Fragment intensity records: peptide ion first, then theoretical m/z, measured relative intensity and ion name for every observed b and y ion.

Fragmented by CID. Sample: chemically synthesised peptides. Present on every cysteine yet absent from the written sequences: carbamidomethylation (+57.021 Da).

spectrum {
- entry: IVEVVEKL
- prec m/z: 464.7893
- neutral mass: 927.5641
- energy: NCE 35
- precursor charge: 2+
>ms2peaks
213.160 [35] "b2"
260.197 [7] "y2"
342.202 [24] "b3"
358.713 [4] "y6²⁺"
389.239 [10] "y3"
399.242 [55] "b7²⁺"
408.247 [30] "y7²⁺"
441.271 [43] "b4"
488.308 [18] "y4"
540.339 [7] "b5"
587.376 [20] "y5"
669.382 [20] "b6"
716.419 [100] "y6"
797.477 [33] "b7"
815.487 [12] "y7"
}

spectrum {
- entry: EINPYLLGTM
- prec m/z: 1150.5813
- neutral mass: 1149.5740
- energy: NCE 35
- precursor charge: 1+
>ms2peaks
357.177 [5] "b3"
534.296 [8] "y5"
617.293 [51] "b5"
697.359 [8] "y6"
730.377 [100] "b6"
794.412 [57] "y7"
843.461 [97] "b7"
900.483 [30] "b8"
908.455 [16] "y8"
1001.530 [32] "b9"
}

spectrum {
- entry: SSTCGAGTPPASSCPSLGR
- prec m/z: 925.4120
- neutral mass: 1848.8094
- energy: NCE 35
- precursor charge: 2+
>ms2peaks
529.309 [12] "y5"
564.208 [1] "b6"
564.777 [3] "y11²⁺"
689.340 [4] "y6"
722.277 [11] "b8"
776.372 [4] "y7"
787.856 [3] "y16²⁺"
838.380 [4] "y17²⁺"
863.404 [9] "y8"
881.896 [1] "y18²⁺"
916.383 [18] "b10"
987.420 [3] "b11"
1031.494 [4] "y10"
1074.452 [2] "b12"
1128.547 [100] "y11"
1161.484 [1] "b13"
1229.594 [5] "y12"
1286.616 [11] "y13"
1321.515 [3] "b14"
1357.653 [1] "y14"
1414.674 [2] "y15"
1618.684 [1] "b17"
}

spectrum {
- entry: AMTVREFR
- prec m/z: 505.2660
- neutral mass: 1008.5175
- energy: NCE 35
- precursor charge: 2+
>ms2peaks
175.119 [11] "y1"
203.085 [3] "b2"
304.133 [4] "b3"
322.187 [100] "y2"
353.703 [2] "y5²⁺"
404.227 [4] "y6²⁺"
451.230 [6] "y3"
469.747 [2] "y7²⁺"
559.302 [8] "b5"
688.345 [89] "b6"
807.447 [5] "y6"
835.413 [10] "b7"
}

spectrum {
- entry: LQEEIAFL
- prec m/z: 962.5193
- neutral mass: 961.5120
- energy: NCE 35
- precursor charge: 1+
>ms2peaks
371.193 [2] "b3"
500.235 [6] "b4"
592.334 [1] "y5"
613.319 [13] "b5"
684.356 [40] "b6"
721.377 [4] "y6"
831.425 [100] "b7"
849.435 [3] "y7"
}

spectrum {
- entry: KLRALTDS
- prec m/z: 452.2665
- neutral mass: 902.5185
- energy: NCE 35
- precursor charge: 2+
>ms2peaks
221.077 [4] "y2"
322.124 [3] "y3"
342.232 [10] "b6²⁺"
398.287 [4] "b3"
399.745 [100] "b7²⁺"
435.209 [15] "y4"
469.325 [2] "b4"
582.409 [8] "b5"
662.347 [6] "y6"
683.456 [3] "b6"
775.431 [14] "y7"
798.483 [2] "b7"
}

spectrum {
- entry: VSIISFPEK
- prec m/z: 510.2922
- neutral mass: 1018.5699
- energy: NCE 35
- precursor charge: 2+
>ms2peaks
147.113 [1] "y1"
187.108 [14] "b2"
276.155 [1] "y2"
300.192 [13] "b3"
360.700 [2] "y6²⁺"
373.208 [14] "y3"
413.276 [25] "b4"
417.242 [47] "y7²⁺"
460.758 [5] "y8²⁺"
500.308 [16] "b5"
520.277 [37] "y4"
607.309 [97] "y5"
647.376 [6] "b6"
720.393 [100] "y6"
833.477 [70] "y7"
873.472 [5] "b8"
920.509 [18] "y8"
}

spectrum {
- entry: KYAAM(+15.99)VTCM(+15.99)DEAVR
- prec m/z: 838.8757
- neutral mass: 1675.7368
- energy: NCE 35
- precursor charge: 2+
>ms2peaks
345.224 [10] "y3"
474.267 [35] "y4"
589.294 [5] "y5"
680.344 [10] "b6"
736.329 [5] "y6"
774.828 [100] "y13²⁺"
781.391 [15] "b7"
896.360 [20] "y7"
997.408 [50] "y8"
1096.476 [20] "y9"
1203.484 [20] "b10"
1243.512 [10] "y10"
1314.549 [5] "y11"
1385.586 [10] "y12"
}

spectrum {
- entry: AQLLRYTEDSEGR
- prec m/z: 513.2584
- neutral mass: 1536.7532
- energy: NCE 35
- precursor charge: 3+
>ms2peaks
200.103 [12] "b2"
232.140 [2] "y2"
313.187 [6] "b3"
361.183 [2] "y3"
397.170 [1] "y7²⁺"
423.745 [4] "b7²⁺"
426.271 [2] "b4"
448.215 [5] "y4"
478.701 [2] "y8²⁺"
488.267 [10] "b8²⁺"
545.780 [4] "b9²⁺"
556.752 [4] "y9²⁺"
563.242 [11] "y5"
582.372 [1] "b5"
613.294 [30] "y10²⁺"
653.817 [1] "b11²⁺"
669.836 [100] "y11²⁺"
692.285 [7] "y6"
}

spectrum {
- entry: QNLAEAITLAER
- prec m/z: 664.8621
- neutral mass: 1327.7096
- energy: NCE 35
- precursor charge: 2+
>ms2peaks
243.109 [8] "b2"
304.162 [13] "y2"
356.193 [18] "b3"
375.199 [37] "y3"
427.230 [8] "b4"
488.283 [26] "y4"
543.811 [5] "y10²⁺"
556.273 [11] "b5"
589.330 [100] "y5"
600.833 [5] "y11²⁺"
627.310 [11] "b6"
702.414 [55] "y6"
740.394 [13] "b7"
773.452 [74] "y7"
841.441 [5] "b8"
902.494 [50] "y8"
954.525 [5] "b9"
973.531 [50] "y9"
1025.563 [5] "b10"
1086.615 [18] "y10"
1154.605 [3] "b11"
}

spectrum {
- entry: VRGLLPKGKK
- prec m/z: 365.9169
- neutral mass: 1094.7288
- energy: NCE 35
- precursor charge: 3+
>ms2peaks
128.592 [26] "b2²⁺"
147.113 [9] "y1"
157.103 [1] "b3²⁺"
256.177 [52] "b2"
270.187 [47] "b5²⁺"
279.192 [30] "y5²⁺"
313.198 [2] "b3"
318.713 [4] "b6²⁺"
332.229 [14] "y3"
335.734 [2] "y6²⁺"
382.761 [2] "b7²⁺"
411.271 [15] "b8²⁺"
420.787 [15] "y8²⁺"
426.282 [32] "b4"
460.324 [7] "y4"
475.319 [100] "b9²⁺"
539.366 [86] "b5"
557.377 [22] "y5"
764.514 [9] "b7"
821.536 [2] "b8"
}

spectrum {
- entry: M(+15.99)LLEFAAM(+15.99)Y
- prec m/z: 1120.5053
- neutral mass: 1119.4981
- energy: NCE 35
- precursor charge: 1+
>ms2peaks
329.117 [2] "y2"
374.211 [3] "b3"
400.154 [4] "y3"
471.191 [3] "y4"
503.253 [5] "b4"
618.259 [27] "y5"
650.322 [15] "b5"
721.359 [32] "b6"
747.302 [22] "y6"
792.396 [60] "b7"
860.386 [12] "y7"
939.431 [100] "b8"
973.470 [2] "y8"
}

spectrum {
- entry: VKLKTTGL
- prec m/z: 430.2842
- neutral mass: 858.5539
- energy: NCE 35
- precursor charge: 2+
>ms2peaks
132.102 [1] "y1"
189.123 [2] "y2"
228.171 [17] "b2"
341.255 [5] "b3"
364.737 [2] "b7²⁺"
380.750 [32] "y7²⁺"
391.219 [4] "y4"
469.350 [3] "b4"
519.314 [13] "y5"
570.397 [1] "b5"
632.398 [100] "y6"
671.445 [3] "b6"
728.466 [3] "b7"
760.493 [3] "y7"
}

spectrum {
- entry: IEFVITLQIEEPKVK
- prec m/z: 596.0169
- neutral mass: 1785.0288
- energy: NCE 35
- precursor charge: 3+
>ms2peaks
243.134 [8] "b2"
390.202 [2] "b3"
489.271 [1] "b4"
542.324 [1] "y9²⁺"
649.390 [5] "y11²⁺"
698.924 [9] "y12²⁺"
729.414 [1] "y6"
772.458 [100] "y13²⁺"
836.980 [11] "y14²⁺"
}